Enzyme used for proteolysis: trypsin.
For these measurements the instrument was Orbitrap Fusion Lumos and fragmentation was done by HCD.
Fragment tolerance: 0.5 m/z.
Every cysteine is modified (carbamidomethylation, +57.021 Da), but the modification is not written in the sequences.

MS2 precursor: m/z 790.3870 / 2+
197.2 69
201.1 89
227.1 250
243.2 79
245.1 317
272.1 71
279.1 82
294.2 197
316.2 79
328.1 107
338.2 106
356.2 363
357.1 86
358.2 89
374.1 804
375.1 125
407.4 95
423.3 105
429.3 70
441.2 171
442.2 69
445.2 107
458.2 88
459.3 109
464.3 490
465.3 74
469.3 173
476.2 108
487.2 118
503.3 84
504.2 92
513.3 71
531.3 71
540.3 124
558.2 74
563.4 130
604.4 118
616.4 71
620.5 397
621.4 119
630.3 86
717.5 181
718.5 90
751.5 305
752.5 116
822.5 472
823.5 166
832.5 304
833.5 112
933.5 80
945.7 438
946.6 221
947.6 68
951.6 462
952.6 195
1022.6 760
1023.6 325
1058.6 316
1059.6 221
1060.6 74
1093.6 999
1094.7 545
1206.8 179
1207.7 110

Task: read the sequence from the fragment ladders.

Neutral mass 1578.759 Da (precursor m/z 790.3870, 2+).

y series read C-terminus first; origin at water plus a proton (19.018):
y2 294.2: +275.2 = maybe C(+57.02) + D, or F + K/Q, or K/Q + M(+15.99); order not shown
y3 407.4: +113.2 = L/I
y4 464.3: +56.9 = G
y5 563.4: +99.1 = V
y6 620.5: +57.1 = G
y7 751.5: +131.0 = M
y8 822.5: +71.0 = A
y9 951.6: +129.1 = E
y10 1022.6: +71.0 = A
y11 1093.6: +71.0 = A
y12 1206.8: +113.2 = L/I
Subtracting the last y ion from MH+: 373.0 = a stretch that the mass alone does not identify

b series, read from the N-terminus, starting from a proton (1.007):
b2 245.1: +244.1 = maybe D + E, or F + P, or L/I + M, or M(+15.99) + P; order not shown
b3 374.1: +129.0 = E
b4 487.2: +113.1 = L/I
b5 558.2: +71.0 = A

Partial sequence: [244.1]ELAAEAMGVGL[275.2]. Mass does not tell L from I, so L stands for either.

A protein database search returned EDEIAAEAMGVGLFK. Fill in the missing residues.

ED accounts for the 244.1 gap (calc. 244.070).
FK accounts for the 275.2 gap (calc. 275.163).
Its calculated mass is 1578.760 Da, and the precursor gives 1578.759.

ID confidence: 0.99
Peaks accounted for:
* 227.1 = b(2)-H2O
* 245.1 = b(2)
* 294.2 = y(2)
* 356.2 = b(3)-H2O
* 357.1 = b(3)-H2O iso1
* 374.1 = b(3)
* 375.1 = b(3) iso1
* 407.4 = y(3)
* 459.3 = a(4)
* 464.3 = y(4)
* 465.3 = y(4) iso1
* 469.3 = b(4)-H2O
* 476.2 = y(9)(2+)
* 487.2 = b(4)
* 540.3 = b(5)-H2O
* 558.2 = b(5)
* 563.4 = y(5)
* 620.5 = y(6)
* 621.4 = y(6) iso1
* 751.5 = y(7)
* 752.5 = y(7) iso1
* 822.5 = y(8)
* 823.5 = y(8) iso1
* 933.5 = y(9)-H2O
* 951.6 = y(9)
* 952.6 = y(9) iso1
* 1022.6 = y(10)
* 1023.6 = y(10) iso1
* 1093.6 = y(11)
* 1094.7 = y(11) iso1
* 1206.8 = y(12)
* 1207.7 = y(12) iso1